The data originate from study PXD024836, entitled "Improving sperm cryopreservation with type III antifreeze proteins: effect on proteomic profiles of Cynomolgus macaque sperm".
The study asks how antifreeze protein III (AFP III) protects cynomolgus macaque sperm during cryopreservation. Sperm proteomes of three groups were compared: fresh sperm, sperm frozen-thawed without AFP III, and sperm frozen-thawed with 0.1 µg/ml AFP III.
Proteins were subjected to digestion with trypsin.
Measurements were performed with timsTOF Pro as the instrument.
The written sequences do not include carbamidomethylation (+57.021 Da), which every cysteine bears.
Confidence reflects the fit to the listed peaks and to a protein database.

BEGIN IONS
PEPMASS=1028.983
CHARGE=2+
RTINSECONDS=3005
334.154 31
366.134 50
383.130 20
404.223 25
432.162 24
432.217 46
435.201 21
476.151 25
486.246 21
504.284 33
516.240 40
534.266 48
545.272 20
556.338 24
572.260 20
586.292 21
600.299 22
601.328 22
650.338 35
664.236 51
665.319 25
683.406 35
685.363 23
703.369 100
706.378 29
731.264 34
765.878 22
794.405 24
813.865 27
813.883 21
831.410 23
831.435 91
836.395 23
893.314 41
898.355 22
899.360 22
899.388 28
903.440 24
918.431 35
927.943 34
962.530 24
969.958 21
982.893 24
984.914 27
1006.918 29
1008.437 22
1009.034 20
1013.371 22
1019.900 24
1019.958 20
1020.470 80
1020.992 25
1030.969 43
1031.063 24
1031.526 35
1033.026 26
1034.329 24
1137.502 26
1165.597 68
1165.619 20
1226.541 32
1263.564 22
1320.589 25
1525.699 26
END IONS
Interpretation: GFQVTGLQSDTEGSFQDLK (high)
Mods: none
Formula: C89H137N23O33
Backbone bonds with an ion: 6 of 18
Precursor neutral mass: 2055.951 Da
Peak identities: 650.338 y5+ | 794.405 y7+ | 1226.541 y11+ | 432.217 b4+ | 703.369 b7+ | 831.435 b8+ | 1263.564 b12+ | 1320.589 b13+ | 486.246 y4-NH3+ | 918.431 y17-NH3++ | 516.240 b5-NH3+ | 685.363 b7-H2O+ | 404.223 a4+ | 1019.958 precursor-H2O++ | 1020.470 precursor-NH3++